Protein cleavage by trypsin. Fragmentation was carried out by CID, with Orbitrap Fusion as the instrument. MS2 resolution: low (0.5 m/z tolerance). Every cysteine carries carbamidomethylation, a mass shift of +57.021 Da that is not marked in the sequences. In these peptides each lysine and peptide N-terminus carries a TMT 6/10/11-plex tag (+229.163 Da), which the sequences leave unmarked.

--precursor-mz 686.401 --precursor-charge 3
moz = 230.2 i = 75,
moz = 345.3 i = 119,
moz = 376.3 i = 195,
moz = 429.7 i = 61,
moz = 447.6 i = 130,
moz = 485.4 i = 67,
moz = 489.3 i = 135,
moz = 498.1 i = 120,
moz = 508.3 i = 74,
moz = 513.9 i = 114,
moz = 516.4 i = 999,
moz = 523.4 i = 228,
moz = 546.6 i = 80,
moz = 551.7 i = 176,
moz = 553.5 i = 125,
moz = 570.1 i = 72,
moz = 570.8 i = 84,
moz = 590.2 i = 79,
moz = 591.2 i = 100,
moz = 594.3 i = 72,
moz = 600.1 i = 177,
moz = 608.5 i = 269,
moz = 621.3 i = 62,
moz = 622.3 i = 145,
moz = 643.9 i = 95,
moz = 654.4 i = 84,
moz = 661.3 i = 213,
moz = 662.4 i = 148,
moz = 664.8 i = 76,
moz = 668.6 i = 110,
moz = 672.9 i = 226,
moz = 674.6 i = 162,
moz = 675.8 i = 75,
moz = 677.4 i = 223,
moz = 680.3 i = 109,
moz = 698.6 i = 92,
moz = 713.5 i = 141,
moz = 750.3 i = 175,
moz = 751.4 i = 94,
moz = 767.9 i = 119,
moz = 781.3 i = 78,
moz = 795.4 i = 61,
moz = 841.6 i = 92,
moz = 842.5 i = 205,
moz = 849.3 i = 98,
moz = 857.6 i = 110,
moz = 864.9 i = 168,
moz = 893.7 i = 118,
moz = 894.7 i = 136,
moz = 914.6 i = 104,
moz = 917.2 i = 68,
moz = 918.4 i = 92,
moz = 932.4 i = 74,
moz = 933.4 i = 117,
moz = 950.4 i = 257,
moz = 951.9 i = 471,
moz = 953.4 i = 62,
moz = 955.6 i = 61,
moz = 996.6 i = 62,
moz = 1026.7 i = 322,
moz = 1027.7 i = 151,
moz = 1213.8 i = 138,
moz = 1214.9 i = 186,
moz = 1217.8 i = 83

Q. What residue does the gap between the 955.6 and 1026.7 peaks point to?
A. They sit 71.1 apart, and that matches alanine (A) (residue mass 71.0).

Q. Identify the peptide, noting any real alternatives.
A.
1. VTKEDAIEW[+3.9949]FK (0.90)

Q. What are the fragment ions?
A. y1 = 376.3; y6++ = 513.9; b5++ = 516.4; y2 = 523.4; b7++ = 608.5; b8++ = 672.9; y3 = 713.5; b9++ = 767.9; b10++ = 841.6; y4 = 842.5; y5 = 955.6; y6 = 1026.7; y6 isotope = 1027.7

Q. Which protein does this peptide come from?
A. 60S ribosomal protein L11 (PAPYR_9402, A0ABQ8UFL0), residues 197 to 207.

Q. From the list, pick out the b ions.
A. b5, b7, b8, b9 and b10.

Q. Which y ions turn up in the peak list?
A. y1, y2, y3, y4, y5 and y6.